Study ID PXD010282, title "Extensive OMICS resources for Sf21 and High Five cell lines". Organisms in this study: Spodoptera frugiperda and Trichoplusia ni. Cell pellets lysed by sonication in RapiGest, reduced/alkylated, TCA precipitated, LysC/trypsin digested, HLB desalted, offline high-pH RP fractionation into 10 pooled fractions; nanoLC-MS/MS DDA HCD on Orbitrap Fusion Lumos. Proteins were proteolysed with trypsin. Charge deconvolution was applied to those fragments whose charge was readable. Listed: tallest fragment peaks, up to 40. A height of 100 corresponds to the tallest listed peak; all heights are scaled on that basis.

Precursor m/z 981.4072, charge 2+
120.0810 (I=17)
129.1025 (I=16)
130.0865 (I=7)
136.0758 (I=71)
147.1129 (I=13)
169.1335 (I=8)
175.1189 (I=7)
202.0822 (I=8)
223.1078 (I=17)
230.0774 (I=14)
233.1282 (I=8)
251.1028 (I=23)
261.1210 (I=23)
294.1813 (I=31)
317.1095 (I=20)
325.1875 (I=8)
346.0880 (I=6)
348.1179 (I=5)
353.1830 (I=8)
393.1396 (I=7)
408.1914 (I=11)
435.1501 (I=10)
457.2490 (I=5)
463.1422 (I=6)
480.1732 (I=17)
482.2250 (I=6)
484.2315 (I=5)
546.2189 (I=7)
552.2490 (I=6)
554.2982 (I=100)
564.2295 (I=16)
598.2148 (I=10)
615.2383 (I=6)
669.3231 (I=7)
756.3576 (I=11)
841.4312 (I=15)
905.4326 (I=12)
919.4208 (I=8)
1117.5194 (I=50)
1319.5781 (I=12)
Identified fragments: 147.1129 [y1 +K] | 294.1813 [y2 +F] | 457.2490 [y3 +Y] | 554.2982 [y4 +P] | 669.3231 [y5 +D] | 756.3576 [y6 +S] | 919.4208 [y7 +Y] | 1117.5194 [y9 +PT] | 1319.5781 [y11 +SD] | 251.1028 [b2 +YS] | 480.1732 [b4 +ND] | 129.1025 [y1-H2O] | 130.0865 [y1-NH3] | 348.1179 [b3-NH3] | 463.1422 [b4-NH3] | 223.1078 [a2] | 202.0822 [int. SN] | 230.0774 [int. ND] | 233.1282 [int. PY-CO] | 261.1210 [int. PY] | 317.1095 [int. SND] | 393.1396 [int. NDY] | 408.1914 [int. PYF] | 564.2295 [int. PTYSD] | 120.0810 [Imm-F] | 136.0758 [Imm-Y]
Candidate: YSNDYSDPTYSDPYFK
Estimated confidence: very high
Elemental formula: C90H116N18O32 | Monoisotopic mass: 1960.8003 Da | Precursor error: -0.2 ppm | Bond coverage: 11 of 15 | Order not shown by the fragments: Y1-S2, N3-D4, S6-D7, P8-T9